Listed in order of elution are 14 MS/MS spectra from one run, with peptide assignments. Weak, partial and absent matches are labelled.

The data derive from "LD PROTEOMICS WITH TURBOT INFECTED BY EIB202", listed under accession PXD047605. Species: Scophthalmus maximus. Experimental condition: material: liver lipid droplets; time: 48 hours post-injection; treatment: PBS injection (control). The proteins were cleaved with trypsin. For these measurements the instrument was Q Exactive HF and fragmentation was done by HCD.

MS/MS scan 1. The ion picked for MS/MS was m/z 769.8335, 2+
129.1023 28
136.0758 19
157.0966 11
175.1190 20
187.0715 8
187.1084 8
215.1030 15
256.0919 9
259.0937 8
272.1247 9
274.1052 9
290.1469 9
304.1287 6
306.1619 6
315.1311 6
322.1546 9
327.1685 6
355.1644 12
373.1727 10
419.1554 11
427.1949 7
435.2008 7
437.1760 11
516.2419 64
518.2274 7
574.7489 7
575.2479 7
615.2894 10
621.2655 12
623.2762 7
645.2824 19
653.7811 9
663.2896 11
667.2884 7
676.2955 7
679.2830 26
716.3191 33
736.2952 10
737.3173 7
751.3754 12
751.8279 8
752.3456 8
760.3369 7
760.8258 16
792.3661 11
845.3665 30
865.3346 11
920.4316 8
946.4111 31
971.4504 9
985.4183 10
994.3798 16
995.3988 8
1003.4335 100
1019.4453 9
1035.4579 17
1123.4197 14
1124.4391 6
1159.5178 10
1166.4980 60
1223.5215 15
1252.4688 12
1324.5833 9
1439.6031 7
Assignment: VN[Deamidated]GTYGTEAEPEDR 0.98
Chemical formula: C63H95N17O28
Share of listed intensity explained: 56%
Labelled peaks:
* 175.1190 = y1
* 290.1469 = y2
* 516.2419 = y4
* 645.2824 = y5
* 716.3191 = y6
* 845.3665 = y7
* 946.4111 = y8
* 1003.4335 = y9
* 1166.4980 = y10
* 1439.6031 = y13
* 215.1030 = b2
* 272.1247 = b3
* 373.1727 = b4
* 985.4183 = y9-H2O
* 574.7489 = y10-H2O^2+
* 653.7811 = y12-H2O^2+
* 355.1644 = b4-H2O
* 518.2274 = b5-H2O
* 575.2479 = b6-H2O
* 676.2955 = b7-H2O
* 187.1084 = a2
* 760.8258 = parent-H2O^2+
* 256.0919 = int(N[Deamidated]GT-H2O)
* 274.1052 = int(N[Deamidated]GT)
* 136.0758 = immonium Y

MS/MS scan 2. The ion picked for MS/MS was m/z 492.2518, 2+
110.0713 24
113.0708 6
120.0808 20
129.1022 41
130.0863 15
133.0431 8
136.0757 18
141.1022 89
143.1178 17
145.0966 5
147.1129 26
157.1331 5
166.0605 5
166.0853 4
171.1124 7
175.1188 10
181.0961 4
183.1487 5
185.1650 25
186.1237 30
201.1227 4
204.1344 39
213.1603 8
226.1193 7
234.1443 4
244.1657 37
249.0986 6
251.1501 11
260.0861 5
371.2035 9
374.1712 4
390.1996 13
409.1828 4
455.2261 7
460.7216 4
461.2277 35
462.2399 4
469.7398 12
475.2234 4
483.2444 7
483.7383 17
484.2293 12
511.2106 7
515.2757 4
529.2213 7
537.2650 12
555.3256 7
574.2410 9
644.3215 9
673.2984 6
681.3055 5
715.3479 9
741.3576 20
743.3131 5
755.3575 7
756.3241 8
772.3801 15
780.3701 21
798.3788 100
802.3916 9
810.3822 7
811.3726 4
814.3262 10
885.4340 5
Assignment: [Carbamidomethyl]-KGGFFGEGK 0.65 / K[Carbamidomethyl]GGFFGEGK 0.10
The peaks do not settle the modification site.
Labelled peaks under the best match:
* 147.1129 = y1
* 204.1344 = y2
* 390.1996 = y4
* 537.2650 = y5
* 741.3576 = y7
* 798.3788 = y8
* 186.1237 = b1
* 780.3701 = b7
* 129.1022 = y1-H2O
* 130.0863 = y1-NH3
* 226.1193 = b2-NH3
* 483.2444 = parent-H2O^2+
* 483.7383 = parent-NH3^2+
* 120.0808 = immonium F

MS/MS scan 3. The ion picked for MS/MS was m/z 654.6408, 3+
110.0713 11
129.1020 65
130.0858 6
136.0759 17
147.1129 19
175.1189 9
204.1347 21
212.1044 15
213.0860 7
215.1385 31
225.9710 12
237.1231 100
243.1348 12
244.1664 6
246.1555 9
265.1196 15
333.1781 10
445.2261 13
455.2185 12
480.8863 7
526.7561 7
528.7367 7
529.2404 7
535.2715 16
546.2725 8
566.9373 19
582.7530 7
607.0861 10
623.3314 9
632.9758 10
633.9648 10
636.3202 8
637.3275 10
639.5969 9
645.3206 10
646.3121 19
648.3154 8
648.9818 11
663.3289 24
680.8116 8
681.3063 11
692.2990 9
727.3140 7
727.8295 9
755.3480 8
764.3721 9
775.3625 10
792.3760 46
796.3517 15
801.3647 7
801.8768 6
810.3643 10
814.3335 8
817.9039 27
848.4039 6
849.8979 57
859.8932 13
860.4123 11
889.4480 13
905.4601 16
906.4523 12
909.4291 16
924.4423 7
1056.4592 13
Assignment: LEKPNPDDM[Oxidation]LEQTTEGK selected as M+1 0.90
Chemical formula: C81H133N21O33S
Share of listed intensity explained: 42%
Labelled peaks:
* 147.1129 = y1
* 204.1347 = y2
* 333.1781 = y3
* 535.2715 = y5
* 663.3289 = y6
* 792.3760 = y7
* 905.4601 = y8
* 526.7561 = y9^2+
* 859.8932 = y15^2+
* 243.1348 = b2
* 909.4291 = b8
* 455.2185 = b8^2+
* 1056.4592 = b9
* 528.7367 = b9^2+
* 129.1020 = y1-H2O
* 130.0858 = y1-NH3
* 645.3206 = y6-H2O
* 646.3121 = y6-NH3
* 681.3063 = y12-H2O^2+
* 755.3480 = b13-H2O^2+
* 215.1385 = a2
* 632.9758 = parent-CH4SO^3+
* 648.3154 = parent-H2O^3+
* 529.2404 = b9^2+ iso1

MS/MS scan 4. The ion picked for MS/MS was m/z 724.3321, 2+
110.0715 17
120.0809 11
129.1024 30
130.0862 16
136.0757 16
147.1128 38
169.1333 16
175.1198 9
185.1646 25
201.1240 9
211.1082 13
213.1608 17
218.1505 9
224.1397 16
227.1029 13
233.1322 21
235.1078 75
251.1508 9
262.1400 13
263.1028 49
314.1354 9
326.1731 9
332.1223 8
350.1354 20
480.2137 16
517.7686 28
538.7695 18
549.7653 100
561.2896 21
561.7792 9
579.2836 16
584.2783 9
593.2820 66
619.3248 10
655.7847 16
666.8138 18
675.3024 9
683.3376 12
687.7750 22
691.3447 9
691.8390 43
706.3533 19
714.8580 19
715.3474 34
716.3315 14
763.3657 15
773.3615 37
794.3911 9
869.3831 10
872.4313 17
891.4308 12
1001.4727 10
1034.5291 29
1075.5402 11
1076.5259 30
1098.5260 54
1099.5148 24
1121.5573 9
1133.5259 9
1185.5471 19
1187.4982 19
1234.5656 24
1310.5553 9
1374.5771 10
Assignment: DFSPEVH[Carbamidomethyl]VAM[Oxidation]DK 0.90
Chemical formula: C62H94N16O22S
Share of listed intensity explained: 57%
From protein: Alpha-type globin (SMAX5B_020868, A0EZW6)
Labelled peaks:
* 147.1128 = y1
* 262.1400 = y2
* 480.2137 = y4
* 579.2836 = y5
* 773.3615 = y6
* 872.4313 = y7
* 1001.4727 = y8
* 1098.5260 = y9
* 549.7653 = y9^2+
* 1185.5471 = y10
* 593.2820 = y10^2+
* 666.8138 = y11^2+
* 263.1028 = b2
* 350.1354 = b3
* 675.3024 = b6
* 869.3831 = b7
* 129.1024 = y1-H2O
* 130.0862 = y1-NH3
* 1034.5291 = y9-CH4SO
* 517.7686 = y9-CH4SO^2+
* 1121.5573 = y10-CH4SO
* 584.2783 = y10-H2O^2+
* 332.1223 = b3-H2O
* 235.1078 = a2
* 227.1029 = int(PE)
* 314.1354 = int(SPE)
* 326.1731 = int(PEV)
* 619.3248 = int(PEVH[Carbamidomethyl]V)
* 110.0715 = immonium H
* 120.0809 = immonium F

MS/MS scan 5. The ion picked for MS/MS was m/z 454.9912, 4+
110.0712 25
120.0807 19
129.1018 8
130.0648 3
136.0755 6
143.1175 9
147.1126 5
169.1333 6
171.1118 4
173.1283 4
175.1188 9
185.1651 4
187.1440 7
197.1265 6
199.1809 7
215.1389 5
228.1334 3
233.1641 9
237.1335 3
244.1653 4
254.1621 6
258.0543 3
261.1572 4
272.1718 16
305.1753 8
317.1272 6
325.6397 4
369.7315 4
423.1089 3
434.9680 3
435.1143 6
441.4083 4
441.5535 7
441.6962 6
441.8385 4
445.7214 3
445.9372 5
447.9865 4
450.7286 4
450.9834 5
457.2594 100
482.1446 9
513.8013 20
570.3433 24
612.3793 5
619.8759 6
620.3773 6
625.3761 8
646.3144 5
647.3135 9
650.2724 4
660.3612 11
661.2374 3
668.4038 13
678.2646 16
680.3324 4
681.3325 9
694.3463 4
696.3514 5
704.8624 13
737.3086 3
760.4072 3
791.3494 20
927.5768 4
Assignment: C[Carbamidomethyl]N[Ammonia-loss]SHPVLLPRPPGHPR 0.70
Labelled peaks:
* 175.1188 = y1
* 272.1718 = y2
* 660.3612 = y6
* 457.2594 = y8^2+
* 305.1753 = y8^3+
* 513.8013 = y9^2+
* 570.3433 = y10^2+
* 619.8759 = y11^2+
* 668.4038 = y12^2+
* 445.9372 = y12^3+
* 258.0543 = b2
* 482.1446 = b4
* 678.2646 = b6
* 791.3494 = b7
* 704.8624 = b13^2+
* 254.1621 = y2-H2O
* 661.2374 = b6-NH3
* 696.3514 = b13-NH3^2+
* 650.2724 = a6
* 450.7286 = parent-NH3^4+
* 169.1333 = int(PV-CO)
* 197.1265 = int(PV)
* 110.0712 = immonium H
* 450.9834 = parent-NH3^4+ iso1
* 620.3773 = y11^2+ iso1

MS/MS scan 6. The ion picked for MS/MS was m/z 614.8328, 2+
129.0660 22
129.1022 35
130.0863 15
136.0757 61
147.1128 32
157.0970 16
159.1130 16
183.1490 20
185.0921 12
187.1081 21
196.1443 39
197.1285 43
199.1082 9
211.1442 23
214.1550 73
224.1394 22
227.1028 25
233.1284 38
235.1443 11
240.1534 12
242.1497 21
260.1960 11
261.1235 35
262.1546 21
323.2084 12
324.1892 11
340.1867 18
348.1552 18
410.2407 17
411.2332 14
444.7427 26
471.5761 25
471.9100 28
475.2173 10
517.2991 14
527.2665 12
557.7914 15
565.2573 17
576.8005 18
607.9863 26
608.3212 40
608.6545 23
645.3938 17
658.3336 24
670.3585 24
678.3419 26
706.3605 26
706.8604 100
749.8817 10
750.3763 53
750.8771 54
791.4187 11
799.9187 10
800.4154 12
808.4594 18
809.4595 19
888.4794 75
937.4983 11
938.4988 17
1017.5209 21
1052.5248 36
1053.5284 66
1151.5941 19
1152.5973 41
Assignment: LPEPIISTDSR selected as M+1 0.99
Chemical formula: C53H90N14O19
Share of listed intensity explained: 16%
Labelled peaks:
* 565.2573 = y5
* 678.3419 = y6
* 791.4187 = y7
* 888.4794 = y8
* 444.7427 = y8^2+
* 1017.5209 = y9
* 557.7914 = y10^2+
* 211.1442 = b2
* 340.1867 = b3
* 645.3938 = b6-H2O
* 183.1490 = a2

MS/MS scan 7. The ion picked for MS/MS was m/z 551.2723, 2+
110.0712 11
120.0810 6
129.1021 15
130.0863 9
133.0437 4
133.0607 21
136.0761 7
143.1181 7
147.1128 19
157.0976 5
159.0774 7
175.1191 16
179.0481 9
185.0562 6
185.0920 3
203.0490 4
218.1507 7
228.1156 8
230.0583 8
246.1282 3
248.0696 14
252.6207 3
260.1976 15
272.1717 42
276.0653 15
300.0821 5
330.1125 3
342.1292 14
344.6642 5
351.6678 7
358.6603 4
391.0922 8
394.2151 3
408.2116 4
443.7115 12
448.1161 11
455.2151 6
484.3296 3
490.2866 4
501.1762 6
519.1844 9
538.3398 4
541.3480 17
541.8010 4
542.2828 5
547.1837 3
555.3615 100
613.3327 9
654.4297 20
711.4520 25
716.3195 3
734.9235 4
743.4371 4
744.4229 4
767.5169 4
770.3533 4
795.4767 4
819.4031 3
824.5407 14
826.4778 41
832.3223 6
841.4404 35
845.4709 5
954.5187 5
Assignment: N[Deamidated]C[Carbamidomethyl]DGVPALVR 0.99
Chemical formula: C45H76N14O16S
Share of listed intensity explained: 39%
Labelled peaks:
* 175.1191 = y1
* 555.3615 = y5
* 654.4297 = y6
* 711.4520 = y7
* 826.4778 = y8
* 276.0653 = b2
* 391.0922 = b3
* 448.1161 = b4
* 547.1837 = b5
* 538.3398 = y5-NH3
* 248.0696 = a2
* 519.1844 = a5
* 133.0437 = immonium C(cam)

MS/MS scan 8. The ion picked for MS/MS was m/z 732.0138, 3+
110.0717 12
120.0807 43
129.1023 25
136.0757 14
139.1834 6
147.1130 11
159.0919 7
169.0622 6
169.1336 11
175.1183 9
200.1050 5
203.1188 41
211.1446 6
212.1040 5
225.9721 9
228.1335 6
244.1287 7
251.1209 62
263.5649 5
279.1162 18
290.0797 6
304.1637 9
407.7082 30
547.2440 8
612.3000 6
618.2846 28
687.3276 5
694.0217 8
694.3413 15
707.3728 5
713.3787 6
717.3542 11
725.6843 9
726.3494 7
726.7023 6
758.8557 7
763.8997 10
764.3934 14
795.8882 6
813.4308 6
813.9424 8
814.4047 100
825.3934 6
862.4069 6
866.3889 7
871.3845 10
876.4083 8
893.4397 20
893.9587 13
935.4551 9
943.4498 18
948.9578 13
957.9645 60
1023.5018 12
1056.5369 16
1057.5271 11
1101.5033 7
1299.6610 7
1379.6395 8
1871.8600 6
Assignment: FMEC[Carbamidomethyl]VNLDKLEPVANEER selected as M+1 0.99
Chemical formula: C93H149N25O32S2
Share of listed intensity explained: 61%
Labelled peaks:
* 175.1183 = y1
* 304.1637 = y2
* 547.2440 = y4
* 618.2846 = y5
* 717.3542 = y6
* 814.4047 = y7
* 407.7082 = y7^2+
* 943.4498 = y8
* 1056.5369 = y9
* 1299.6610 = y11
* 763.8997 = y13^2+
* 813.4308 = y14^2+
* 893.4397 = y15^2+
* 957.9645 = y16^2+
* 1023.5018 = y17^2+
* 279.1162 = b2
* 1379.6395 = b11
* 948.9578 = y16-H2O^2+
* 1871.8600 = b16-H2O
* 251.1209 = a2
* 725.6843 = parent-H2O^3+
* 228.1335 = int(NL)
* 244.1287 = int(DK)
* 290.0797 = int(EC[Carbamidomethyl])
* 120.0807 = immonium F

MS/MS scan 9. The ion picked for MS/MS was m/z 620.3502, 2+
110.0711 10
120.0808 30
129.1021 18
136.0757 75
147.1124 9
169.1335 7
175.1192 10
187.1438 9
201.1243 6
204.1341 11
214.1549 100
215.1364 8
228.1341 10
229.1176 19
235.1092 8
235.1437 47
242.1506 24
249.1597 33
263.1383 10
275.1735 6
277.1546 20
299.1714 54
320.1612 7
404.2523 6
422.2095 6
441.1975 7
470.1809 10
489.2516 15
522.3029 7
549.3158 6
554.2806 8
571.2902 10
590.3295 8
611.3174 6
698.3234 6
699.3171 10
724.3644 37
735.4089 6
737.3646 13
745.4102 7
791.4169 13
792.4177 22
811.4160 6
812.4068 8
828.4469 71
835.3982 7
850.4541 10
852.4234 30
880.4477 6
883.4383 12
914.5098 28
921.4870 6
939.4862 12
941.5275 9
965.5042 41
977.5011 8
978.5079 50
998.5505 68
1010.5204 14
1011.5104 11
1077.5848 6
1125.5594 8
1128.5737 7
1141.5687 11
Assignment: [Carbamidomethyl]-AIGLPDDLIQK 0.60
Labelled peaks:
* 147.1124 = y1
* 275.1735 = y2
* 828.4469 = y7
* 941.5275 = y8
* 998.5505 = y9
* 242.1506 = b2
* 299.1714 = b3
* 129.1021 = y1-H2O
* 811.4160 = y7-NH3
* 214.1549 = a2
* 441.1975 = int(LPDD)
* 554.2806 = int(PDDLI)

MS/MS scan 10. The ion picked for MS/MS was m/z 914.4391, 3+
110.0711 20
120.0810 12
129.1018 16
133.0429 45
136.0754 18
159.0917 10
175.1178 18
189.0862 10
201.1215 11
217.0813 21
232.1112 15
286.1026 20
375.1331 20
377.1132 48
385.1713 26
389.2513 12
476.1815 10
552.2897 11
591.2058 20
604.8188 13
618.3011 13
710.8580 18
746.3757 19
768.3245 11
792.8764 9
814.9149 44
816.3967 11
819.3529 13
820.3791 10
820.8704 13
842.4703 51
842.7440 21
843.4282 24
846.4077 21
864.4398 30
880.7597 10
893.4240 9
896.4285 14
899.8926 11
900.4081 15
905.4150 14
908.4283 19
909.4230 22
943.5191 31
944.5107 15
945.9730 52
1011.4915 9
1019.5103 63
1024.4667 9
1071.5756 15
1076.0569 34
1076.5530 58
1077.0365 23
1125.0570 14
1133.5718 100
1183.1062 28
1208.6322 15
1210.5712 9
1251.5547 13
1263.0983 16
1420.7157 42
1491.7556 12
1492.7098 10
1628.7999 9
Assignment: TDC[Carbamidomethyl]VDLFYVHAPDHQTPIQDTLR 0.75
Labelled peaks:
* 175.1178 = y1
* 389.2513 = y3
* 842.4703 = y7
* 943.5191 = y8
* 1071.5756 = y9
* 1208.6322 = y10
* 604.8188 = y10^2+
* 1420.7157 = y12
* 710.8580 = y12^2+
* 1491.7556 = y13
* 746.3757 = y13^2+
* 1628.7999 = y14
* 814.9149 = y14^2+
* 864.4398 = y15^2+
* 945.9730 = y16^2+
* 1019.5103 = y17^2+
* 1076.0569 = y18^2+
* 1133.5718 = y19^2+
* 1183.1062 = y20^2+
* 1263.0983 = y21^2+
* 217.0813 = b2
* 377.1132 = b3
* 476.1815 = b4
* 591.2058 = b5
* 899.8926 = b15^2+
* 1125.0570 = y19-NH3^2+
* 189.0862 = a2
* 908.4283 = parent-H2O^3+
* 375.1331 = int(DC[Carbamidomethyl]V)
* 110.0711 = immonium H
* 120.0810 = immonium F
* 133.0429 = immonium C(cam)
* 136.0754 = immonium Y
* 1076.5530 = y18^2+ iso1

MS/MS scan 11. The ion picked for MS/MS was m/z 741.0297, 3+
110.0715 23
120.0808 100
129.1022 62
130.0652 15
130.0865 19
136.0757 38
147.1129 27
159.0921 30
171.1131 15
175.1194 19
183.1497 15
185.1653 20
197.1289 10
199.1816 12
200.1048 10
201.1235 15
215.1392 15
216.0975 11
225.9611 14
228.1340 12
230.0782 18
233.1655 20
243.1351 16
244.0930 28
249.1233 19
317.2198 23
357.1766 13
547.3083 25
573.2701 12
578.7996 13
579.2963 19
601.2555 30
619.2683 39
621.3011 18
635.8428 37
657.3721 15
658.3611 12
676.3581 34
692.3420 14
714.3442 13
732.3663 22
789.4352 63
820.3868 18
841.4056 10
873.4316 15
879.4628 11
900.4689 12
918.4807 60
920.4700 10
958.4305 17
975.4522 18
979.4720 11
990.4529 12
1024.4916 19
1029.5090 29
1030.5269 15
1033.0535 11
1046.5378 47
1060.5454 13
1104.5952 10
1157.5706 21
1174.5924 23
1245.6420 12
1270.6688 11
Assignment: EFDNIINEAQQELETEGLK selected as M+1 0.99
Chemical formula: C95H150N24O37
Share of listed intensity explained: 64%
Labelled peaks:
* 147.1129 = y1
* 317.2198 = y3
* 547.3083 = y5
* 676.3581 = y6
* 789.4352 = y7
* 918.4807 = y8
* 1046.5378 = y9
* 1174.5924 = y10
* 1245.6420 = y11
* 619.2683 = b5
* 732.3663 = b6
* 975.4522 = b8
* 129.1022 = y1-H2O
* 130.0865 = y1-NH3
* 900.4689 = y8-H2O
* 1029.5090 = y9-NH3
* 1157.5706 = y10-NH3
* 578.7996 = y10-H2O^2+
* 579.2963 = y10-NH3^2+
* 601.2555 = b5-H2O
* 714.3442 = b6-H2O
* 958.4305 = b8-NH3
* 249.1233 = a2
* 171.1131 = int(GL)
* 200.1048 = int(AQ)
* 215.1392 = int(EL-CO)
* 216.0975 = int(NE-CO)
* 228.1340 = int(NI)
* 230.0782 = int(DN)
* 243.1351 = int(EL)
* 244.0930 = int(NE)
* 357.1766 = int(INE)
* 120.0808 = immonium F

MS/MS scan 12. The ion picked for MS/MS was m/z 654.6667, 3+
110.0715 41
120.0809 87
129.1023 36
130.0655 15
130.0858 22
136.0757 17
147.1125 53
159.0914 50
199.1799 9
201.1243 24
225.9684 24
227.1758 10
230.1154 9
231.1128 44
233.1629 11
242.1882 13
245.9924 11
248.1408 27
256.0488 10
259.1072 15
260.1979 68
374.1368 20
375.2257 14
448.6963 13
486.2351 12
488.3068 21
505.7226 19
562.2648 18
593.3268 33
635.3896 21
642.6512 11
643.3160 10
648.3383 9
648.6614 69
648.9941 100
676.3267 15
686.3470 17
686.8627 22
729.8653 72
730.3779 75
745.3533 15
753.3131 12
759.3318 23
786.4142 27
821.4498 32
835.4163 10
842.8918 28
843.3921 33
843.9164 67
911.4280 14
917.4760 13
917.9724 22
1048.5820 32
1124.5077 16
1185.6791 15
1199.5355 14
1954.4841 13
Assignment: QFDLSGEHGGIWFLDLK 0.99
Chemical formula: C92H132N22O26
Share of listed intensity explained: 74%
Labelled peaks:
* 147.1125 = y1
* 260.1979 = y2
* 375.2257 = y3
* 488.3068 = y4
* 821.4498 = y6
* 1048.5820 = y9
* 593.3268 = y10^2+
* 686.3470 = y12^2+
* 729.8653 = y13^2+
* 786.4142 = y14^2+
* 843.9164 = y15^2+
* 917.4760 = y16^2+
* 129.1023 = y1-H2O
* 130.0858 = y1-NH3
* 242.1882 = y2-H2O
* 835.4163 = y15-NH3^2+
* 259.1072 = b2-NH3
* 374.1368 = b3-NH3
* 486.2351 = b4-H2O
* 759.3318 = b7-H2O
* 448.6963 = b8-H2O^2+
* 505.7226 = b10-H2O^2+
* 1124.5077 = b11-NH3
* 562.2648 = b11-H2O^2+
* 842.8918 = b15-H2O^2+
* 843.3921 = b15-NH3^2+
* 248.1408 = a2
* 648.6614 = parent-H2O^3+
* 648.9941 = parent-NH3^3+
* 201.1243 = int(LS)
* 110.0715 = immonium H
* 120.0809 = immonium F
* 159.0914 = immonium W
* 917.9724 = y16^2+ iso1

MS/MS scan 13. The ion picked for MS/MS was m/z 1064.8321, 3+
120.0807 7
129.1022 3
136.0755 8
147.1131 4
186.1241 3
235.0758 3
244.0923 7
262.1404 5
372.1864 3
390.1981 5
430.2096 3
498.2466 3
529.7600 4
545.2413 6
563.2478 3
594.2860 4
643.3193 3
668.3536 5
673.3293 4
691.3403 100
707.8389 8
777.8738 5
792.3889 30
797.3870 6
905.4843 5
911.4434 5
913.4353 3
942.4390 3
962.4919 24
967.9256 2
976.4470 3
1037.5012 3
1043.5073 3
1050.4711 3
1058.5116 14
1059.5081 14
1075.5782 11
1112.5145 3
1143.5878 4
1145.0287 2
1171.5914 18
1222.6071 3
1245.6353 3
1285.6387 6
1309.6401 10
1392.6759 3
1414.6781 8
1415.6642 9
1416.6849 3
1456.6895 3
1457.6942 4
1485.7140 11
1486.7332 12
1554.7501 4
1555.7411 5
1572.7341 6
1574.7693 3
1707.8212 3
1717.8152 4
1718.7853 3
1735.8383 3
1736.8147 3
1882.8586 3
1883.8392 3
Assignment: MTTEASAVSEADTEGKQKASGAEPEAEPENK 0.20 / EFGLHFLSQC[Carbamidomethyl]HFMVGSPSALSDPDLNER selected as M+2 0.20
More than one peptide fits the precursor and some of the fragments.
Labelled peaks under the best match:
* 147.1131 = y1
* 390.1981 = y3
* 913.4353 = y8
* 1456.6895 = y14
* 129.1022 = y1-H2O
* 372.1864 = y3-H2O
* 1718.7853 = b17-H2O
* 1457.6942 = y14 iso1

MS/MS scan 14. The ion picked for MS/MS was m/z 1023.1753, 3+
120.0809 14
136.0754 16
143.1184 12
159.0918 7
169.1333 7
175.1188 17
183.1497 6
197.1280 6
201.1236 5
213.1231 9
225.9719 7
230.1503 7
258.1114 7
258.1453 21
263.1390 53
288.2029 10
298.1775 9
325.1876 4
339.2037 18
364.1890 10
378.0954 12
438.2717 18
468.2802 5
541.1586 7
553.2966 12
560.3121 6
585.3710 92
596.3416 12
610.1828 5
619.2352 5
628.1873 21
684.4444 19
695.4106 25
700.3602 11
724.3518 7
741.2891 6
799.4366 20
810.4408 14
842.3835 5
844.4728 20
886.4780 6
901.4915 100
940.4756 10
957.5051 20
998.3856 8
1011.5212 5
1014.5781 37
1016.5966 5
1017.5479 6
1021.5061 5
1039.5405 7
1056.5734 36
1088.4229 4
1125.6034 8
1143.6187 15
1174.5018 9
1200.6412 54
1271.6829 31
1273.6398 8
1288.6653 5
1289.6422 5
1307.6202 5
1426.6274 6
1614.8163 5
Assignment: [Carbamidomethyl]-LSPIQVDFVSYM[Oxidation]DDLAGEIGC[Carbamidomethyl]VPSLLR 0.55
Labelled peaks:
* 175.1188 = y1
* 288.2029 = y2
* 585.3710 = y5
* 684.4444 = y6
* 844.4728 = y7
* 901.4915 = y8
* 1014.5781 = y9
* 1200.6412 = y11
* 1271.6829 = y12
* 1614.8163 = y15
* 258.1453 = b2
* 468.2802 = b4
* 596.3416 = b5
* 695.4106 = b6
* 810.4408 = b7
* 957.5051 = b8
* 1056.5734 = b9
* 940.4756 = b8-NH3
* 1039.5405 = b9-NH3
* 1125.6034 = b10-H2O
* 1288.6653 = b11-H2O
* 1289.6422 = b11-NH3
* 143.1184 = a1
* 230.1503 = a2
* 169.1333 = int(VP-CO)
* 197.1280 = int(VP)
* 201.1236 = int(SL)
* 298.1775 = int(SPI)
* 339.2037 = int(PIQ)
* 378.0954 = int(M[Oxidation]DD)
* 438.2717 = int(PIQV)
* 541.1586 = int(YM[Oxidation]DD)
* 553.2966 = int(PIQVD)
* 120.0809 = immonium F
* 136.0754 = immonium Y